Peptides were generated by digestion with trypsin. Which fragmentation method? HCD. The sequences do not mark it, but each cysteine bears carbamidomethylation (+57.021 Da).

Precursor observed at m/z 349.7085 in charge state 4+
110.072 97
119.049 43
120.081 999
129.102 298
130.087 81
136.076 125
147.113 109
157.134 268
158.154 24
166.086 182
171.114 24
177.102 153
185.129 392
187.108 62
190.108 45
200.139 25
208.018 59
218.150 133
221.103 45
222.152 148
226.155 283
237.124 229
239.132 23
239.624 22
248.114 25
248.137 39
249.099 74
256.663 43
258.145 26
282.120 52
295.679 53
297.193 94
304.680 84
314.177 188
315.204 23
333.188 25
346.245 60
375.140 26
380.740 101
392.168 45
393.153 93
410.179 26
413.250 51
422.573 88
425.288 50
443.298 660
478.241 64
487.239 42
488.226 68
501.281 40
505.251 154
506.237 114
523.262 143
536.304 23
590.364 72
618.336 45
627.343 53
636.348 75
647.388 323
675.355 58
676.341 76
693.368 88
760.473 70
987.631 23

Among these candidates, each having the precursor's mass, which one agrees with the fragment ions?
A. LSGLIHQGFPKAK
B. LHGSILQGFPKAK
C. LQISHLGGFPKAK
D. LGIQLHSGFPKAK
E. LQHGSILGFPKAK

E
How many b and y ions match? 8 for A, 7 for B, 7 for C, 8 for D and 12 for E.

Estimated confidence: 0.99
Interpreted peaks: 110.072 imm(H); 120.081 imm(F); 129.102 y1-H2O; 130.087 y1-NH3; 147.113 y1; 171.114 internal LG; 190.108 b3++; 200.139 y2-H2O; 218.150 y2; 222.152 y4++; 226.155 internal PK; 258.145 internal GSI; 282.120 internal HGS; 297.193 internal PKA; 346.245 y3; 380.740 y7++; 410.179 internal QHGS; 425.288 y4-H2O; 443.298 y4; 505.251 b5-H2O; 506.237 b5-NH3; 523.262 b5; 590.364 y5; 618.336 b6-H2O; 636.348 b6; 647.388 y6; 760.473 y7